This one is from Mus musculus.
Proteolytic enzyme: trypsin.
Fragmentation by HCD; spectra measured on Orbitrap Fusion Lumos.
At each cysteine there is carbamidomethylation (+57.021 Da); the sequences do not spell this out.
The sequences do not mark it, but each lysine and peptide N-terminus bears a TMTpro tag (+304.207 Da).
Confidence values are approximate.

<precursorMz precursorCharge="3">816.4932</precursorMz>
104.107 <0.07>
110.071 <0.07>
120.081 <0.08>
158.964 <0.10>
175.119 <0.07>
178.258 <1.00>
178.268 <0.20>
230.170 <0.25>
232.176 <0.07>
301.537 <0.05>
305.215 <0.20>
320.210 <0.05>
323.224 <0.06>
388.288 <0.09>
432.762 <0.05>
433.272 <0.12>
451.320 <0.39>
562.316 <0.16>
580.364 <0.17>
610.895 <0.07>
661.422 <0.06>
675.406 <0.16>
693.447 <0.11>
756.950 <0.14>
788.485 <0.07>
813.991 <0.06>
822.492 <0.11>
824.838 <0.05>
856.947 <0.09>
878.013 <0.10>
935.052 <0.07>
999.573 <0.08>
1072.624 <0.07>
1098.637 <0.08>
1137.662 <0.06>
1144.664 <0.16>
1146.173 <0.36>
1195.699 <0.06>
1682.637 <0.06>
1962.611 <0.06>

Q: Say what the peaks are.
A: y1+ (451.32), y2+ (580.36), y3+ (693.45), y4+ (822.49), y6+ (1098.64), b1+ (433.27), b2+ (562.32), b3+ (675.41), b4+ (788.49), b5++ (610.90), b7++ (756.95), b9++ (878.01), tag ion (305.22)

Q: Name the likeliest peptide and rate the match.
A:
1. QELIKEYLELEK - very high, 99%

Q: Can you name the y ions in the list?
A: y1, y2, y3, y4 and y6.